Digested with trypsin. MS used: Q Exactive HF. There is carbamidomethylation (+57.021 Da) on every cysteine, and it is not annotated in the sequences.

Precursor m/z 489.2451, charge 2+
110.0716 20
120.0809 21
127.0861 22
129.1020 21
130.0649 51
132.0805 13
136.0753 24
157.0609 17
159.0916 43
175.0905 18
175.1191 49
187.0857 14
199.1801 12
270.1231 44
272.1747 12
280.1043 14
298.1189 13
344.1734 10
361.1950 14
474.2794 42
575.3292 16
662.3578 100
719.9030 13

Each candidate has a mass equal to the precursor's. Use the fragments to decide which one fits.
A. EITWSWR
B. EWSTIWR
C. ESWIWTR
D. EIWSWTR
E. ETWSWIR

Answer: B (EWSTIWR). Looking at matched b and y ions, we get 2 for A, 5 for B, 2 for C, 1 for D and 2 for E.

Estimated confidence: 0.99
Ion assignments: 662.3578 [y5] | 175.1191 [y1] | 159.0916 [W immonium] | 474.2794 [y3] | 575.3292 [y4] | 361.1950 [y2] | 298.1189 [b2-18] | 344.1734 [y2-17]